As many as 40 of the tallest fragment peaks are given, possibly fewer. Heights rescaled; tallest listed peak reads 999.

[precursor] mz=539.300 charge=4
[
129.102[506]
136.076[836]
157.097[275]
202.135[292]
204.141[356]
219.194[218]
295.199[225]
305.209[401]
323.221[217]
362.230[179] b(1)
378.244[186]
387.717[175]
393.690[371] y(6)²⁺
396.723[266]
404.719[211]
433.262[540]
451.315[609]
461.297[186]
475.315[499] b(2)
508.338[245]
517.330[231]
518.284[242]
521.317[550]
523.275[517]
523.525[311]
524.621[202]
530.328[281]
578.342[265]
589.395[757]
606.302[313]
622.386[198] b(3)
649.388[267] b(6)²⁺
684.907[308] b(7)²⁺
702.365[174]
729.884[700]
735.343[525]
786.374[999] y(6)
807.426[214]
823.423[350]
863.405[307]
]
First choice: (+304.21)-GLFENK(+304.21)APEEQQR [0.90]
Modifications: an iTRAQ 8-plex tag on the N-terminus and an iTRAQ 8-plex tag on K6 | Chemical formula: C80[13C]14H152N26[15N]2O29 | Matched intensity: 19% | Cleavages seen: 5 of 12 | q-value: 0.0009 | Organism: Phaeodactylum tricornutum | Measured neutral mass: 2153.171 Da | Residues whose order the peaks leave open: E4-K6, P8-R13

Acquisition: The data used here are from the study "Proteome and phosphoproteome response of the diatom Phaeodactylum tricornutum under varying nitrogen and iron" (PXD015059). The material is from Phaeodactylum tricornutum. The sample: material: cells. The proteins underwent trypsin digestion. Acquired on LTQ Orbitrap Velos.